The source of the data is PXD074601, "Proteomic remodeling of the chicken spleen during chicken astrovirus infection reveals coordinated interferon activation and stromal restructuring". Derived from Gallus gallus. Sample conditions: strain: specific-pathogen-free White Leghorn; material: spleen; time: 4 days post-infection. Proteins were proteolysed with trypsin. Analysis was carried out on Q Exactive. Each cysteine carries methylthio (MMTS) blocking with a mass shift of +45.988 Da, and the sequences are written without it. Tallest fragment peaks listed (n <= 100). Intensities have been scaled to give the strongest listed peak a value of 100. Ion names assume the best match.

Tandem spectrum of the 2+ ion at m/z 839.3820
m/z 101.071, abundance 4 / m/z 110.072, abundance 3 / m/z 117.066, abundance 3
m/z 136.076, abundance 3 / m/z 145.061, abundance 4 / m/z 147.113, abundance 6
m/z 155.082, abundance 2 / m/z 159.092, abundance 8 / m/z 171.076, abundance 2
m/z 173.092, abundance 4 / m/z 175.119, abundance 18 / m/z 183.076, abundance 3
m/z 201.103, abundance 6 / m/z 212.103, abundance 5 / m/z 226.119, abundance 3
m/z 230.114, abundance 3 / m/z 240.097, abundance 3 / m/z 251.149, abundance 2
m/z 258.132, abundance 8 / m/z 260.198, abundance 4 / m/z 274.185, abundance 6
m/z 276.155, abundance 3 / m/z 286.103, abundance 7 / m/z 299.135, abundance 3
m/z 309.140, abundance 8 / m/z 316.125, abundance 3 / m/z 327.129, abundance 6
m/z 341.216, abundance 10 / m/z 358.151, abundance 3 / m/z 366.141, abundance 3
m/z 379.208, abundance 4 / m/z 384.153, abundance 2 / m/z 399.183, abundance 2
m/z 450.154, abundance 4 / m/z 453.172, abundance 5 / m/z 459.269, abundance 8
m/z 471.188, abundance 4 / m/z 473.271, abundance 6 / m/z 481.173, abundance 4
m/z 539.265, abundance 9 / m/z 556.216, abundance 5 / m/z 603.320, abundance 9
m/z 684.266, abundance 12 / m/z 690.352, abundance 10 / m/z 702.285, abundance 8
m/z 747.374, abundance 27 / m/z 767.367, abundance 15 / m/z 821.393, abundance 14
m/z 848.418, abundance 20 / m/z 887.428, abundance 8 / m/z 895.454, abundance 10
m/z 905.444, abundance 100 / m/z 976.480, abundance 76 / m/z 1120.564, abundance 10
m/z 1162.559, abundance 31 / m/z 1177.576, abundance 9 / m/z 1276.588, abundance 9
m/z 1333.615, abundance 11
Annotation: [(117.07, "int. GS-CO"), (145.06, "int. GS"), (159.09, "W immonium"), (173.09, "a2+"), (175.12, "y1+"), (183.08, "b2-H2O+"), (230.11, "a3+"), (240.10, "b3-H2O+"), (274.19, "y2+"), (316.13, "int. GSGN"), (327.13, "b4-H2O+"), (358.15, "int. GNW"), (384.15, "b5-H2O+"), (459.27, "y5+"), (603.32, "y7+"), (684.27, "b7-H2O+"), (690.35, "y8+"), (702.29, "b7+"), (747.37, "y9+"), (848.42, "y10+"), (887.43, "y11-H2O+"), (905.44, "y11+"), (976.48, "y12+"), (1162.56, "y13+"), (1333.62, "y15+")]
ID: EAGSGNWAGTGSGSGGAVR
Probability: 99%
Modified residues: none | Precursor error: -0.5 ppm | Explained intensity: 66% | Stretches of unproven order: E1-S4, G5-N6, G13-S14, G15-A17